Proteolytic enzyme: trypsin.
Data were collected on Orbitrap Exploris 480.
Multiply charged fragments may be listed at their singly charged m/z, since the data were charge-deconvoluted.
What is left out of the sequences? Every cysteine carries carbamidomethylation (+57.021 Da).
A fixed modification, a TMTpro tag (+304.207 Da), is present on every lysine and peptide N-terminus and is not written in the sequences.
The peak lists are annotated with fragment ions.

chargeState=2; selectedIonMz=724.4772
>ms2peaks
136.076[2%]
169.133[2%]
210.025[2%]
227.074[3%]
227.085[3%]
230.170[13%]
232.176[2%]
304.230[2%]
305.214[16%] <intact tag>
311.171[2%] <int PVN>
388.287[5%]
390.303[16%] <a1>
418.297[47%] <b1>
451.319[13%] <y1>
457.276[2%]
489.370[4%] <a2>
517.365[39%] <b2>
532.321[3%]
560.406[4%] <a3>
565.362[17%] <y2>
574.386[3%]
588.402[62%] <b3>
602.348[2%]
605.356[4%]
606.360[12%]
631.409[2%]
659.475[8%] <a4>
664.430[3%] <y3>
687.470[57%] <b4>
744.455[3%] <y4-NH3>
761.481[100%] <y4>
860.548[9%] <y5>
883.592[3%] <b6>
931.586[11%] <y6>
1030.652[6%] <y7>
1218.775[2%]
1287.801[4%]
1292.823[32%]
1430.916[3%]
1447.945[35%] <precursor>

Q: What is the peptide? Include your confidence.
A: LVAVPVNK
ID confidence: 99%